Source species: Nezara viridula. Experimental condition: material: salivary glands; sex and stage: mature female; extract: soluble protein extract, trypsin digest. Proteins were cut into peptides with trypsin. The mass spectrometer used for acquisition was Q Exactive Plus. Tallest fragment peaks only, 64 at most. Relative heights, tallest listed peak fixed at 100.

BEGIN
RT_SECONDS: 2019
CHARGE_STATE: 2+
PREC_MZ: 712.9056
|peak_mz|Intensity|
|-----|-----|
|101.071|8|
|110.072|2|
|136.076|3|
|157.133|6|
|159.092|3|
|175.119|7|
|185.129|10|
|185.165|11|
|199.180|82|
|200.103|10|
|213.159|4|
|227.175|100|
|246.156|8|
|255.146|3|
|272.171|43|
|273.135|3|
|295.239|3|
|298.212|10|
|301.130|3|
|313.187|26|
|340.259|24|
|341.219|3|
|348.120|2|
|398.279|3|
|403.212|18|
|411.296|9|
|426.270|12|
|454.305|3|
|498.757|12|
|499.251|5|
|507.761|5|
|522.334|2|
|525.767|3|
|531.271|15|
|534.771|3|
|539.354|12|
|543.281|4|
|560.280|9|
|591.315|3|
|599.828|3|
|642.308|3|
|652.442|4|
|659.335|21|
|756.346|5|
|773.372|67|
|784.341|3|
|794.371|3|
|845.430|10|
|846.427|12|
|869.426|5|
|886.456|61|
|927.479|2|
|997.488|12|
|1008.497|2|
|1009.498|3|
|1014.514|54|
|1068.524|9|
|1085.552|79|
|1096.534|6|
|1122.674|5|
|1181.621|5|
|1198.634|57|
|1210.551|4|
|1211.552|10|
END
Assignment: IIIAQINQQMPR
ID confidence: firm, 99%
Also possible: nothing close
Calculated mass: 1423.7970 Da; Precursor error: -0.2 ppm; Explained intensity: 84%; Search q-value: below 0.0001; Organism: Nezara viridula
Interpreted peaks: 101.07 = immonium Q; 157.13 = IA-CO internal; 175.12 = y1; 185.13 = IA internal; 199.18 = a2; 200.10 = AQ internal; 227.18 = b2; 255.15 = y2-NH3; 272.17 = y2; 298.21 = IIA internal; 313.19 = IAQ internal; 340.26 = b3; 403.21 = y3; 411.30 = b4; 426.27 = IIAQ internal; 499.25 = y8-NH3++; 507.76 = y8++; 522.33 = b5-NH3; 531.27 = y4; 534.77 = y9-NH3++; 539.35 = b5; 543.28 = y9++; 642.31 = y5-NH3; 652.44 = b6; 659.34 = y5; 756.35 = y6-NH3; 773.37 = y6; 869.43 = y7-NH3; 886.46 = y7; 997.49 = y8-NH3; 1014.51 = y8; 1068.52 = y9-NH3; 1085.55 = y9; 1198.63 = y10